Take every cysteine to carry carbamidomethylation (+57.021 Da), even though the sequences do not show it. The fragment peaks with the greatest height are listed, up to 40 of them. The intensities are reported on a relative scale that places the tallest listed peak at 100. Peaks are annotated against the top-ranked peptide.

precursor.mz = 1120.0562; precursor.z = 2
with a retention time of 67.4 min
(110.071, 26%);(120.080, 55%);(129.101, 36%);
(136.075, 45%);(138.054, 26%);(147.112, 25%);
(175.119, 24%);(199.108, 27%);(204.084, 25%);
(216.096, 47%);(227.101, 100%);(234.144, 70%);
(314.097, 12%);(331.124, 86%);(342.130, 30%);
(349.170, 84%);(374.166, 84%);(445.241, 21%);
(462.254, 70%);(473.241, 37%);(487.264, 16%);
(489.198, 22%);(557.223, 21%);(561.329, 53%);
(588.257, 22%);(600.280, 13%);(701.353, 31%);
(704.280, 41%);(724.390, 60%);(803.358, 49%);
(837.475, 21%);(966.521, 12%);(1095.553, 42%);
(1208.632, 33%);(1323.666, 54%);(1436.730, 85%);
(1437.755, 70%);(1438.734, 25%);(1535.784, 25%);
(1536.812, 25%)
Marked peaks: int(PE) = 227.101 | b3 = 331.124 | y12 = 1436.730 | y3 = 349.170 | y4 = 462.254 | y2 = 234.144 | y6 = 724.390 | Imm-F = 120.080 | y11 = 1323.666 | y5 = 561.329 | b7 = 803.358 | b2 = 216.096 | Imm-Y = 136.075 | y9 = 1095.553 | b6 = 704.280 | int(PEFV) = 473.241 | y1-H2O = 129.101 | y10 = 1208.632 | int(PEFVLD) = 701.353 | int(DPE) = 342.130 | int(PE-CO) = 199.108 | y1 = 147.112 | int(DPEF) = 489.198 | b5 = 557.223 | y7 = 837.475 | y8 = 966.521 | b3-NH3 = 314.097
Interpretation: TNDPEFVLDLEEIYVIDSK, 99%
PTMs: none
Formula: C101H155N21O36
Calculated mass: 2238.0944 Da
Precursor error: +1.6 ppm
Matched intensity: 76%
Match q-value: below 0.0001
Stretches of unproven order: T1-N2, P4-E5

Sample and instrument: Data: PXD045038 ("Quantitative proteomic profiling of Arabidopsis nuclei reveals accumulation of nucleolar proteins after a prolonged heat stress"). The biological source of the sample is Arabidopsis thaliana. Cleaved with trypsin. Source instrument: Q Exactive Plus.